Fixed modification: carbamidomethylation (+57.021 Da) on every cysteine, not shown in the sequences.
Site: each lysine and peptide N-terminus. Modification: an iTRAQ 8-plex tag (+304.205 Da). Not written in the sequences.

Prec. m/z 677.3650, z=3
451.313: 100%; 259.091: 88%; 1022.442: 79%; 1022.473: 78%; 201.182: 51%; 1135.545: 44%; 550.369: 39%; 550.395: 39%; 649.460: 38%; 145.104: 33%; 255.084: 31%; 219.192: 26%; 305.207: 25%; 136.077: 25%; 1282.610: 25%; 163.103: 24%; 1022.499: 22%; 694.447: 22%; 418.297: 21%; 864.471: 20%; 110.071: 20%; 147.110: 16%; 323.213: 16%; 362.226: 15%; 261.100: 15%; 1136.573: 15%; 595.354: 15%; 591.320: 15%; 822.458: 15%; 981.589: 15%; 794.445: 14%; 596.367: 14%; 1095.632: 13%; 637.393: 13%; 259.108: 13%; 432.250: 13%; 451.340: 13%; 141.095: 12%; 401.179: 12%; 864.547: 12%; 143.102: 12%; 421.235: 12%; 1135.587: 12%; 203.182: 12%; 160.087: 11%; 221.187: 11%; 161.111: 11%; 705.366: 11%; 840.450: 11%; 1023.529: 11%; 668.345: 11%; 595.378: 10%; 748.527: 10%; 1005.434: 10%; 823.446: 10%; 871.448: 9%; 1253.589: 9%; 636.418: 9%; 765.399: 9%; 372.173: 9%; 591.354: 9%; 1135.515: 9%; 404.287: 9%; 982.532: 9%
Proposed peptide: GTQNSDDLFVVVK
Chance of being right: 99%
Modifications: only the fixed ones; Elemental formula: C76[13C]14H148N22[15N]2O28; Precursor mass error: -28.2 ppm; Cleavages seen: 9 of 12; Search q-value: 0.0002; Residues the ladder does not order: T2-Q3, S5-D7
Annotated peaks: 451.31 = y1+, 550.40 = y2+, 649.46 = y3+, 748.53 = y4+, 362.23 = b1+, 591.35 = b3+, 705.37 = b4+, 1022.47 = b7+, 1135.55 = b8+, 1282.61 = b9+, 1005.43 = b7-NH3+, 305.21 = cleaved tag

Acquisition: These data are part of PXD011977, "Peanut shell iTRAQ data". Material from Arachis hypogaea was analysed. Recorded for this sample: run type: fraction series; material: shell; extract: high-pH reversed-phase peptide fraction; itraq channels: mixed treatment conditions. Protease: trypsin. Instrument used: TripleTOF 5600.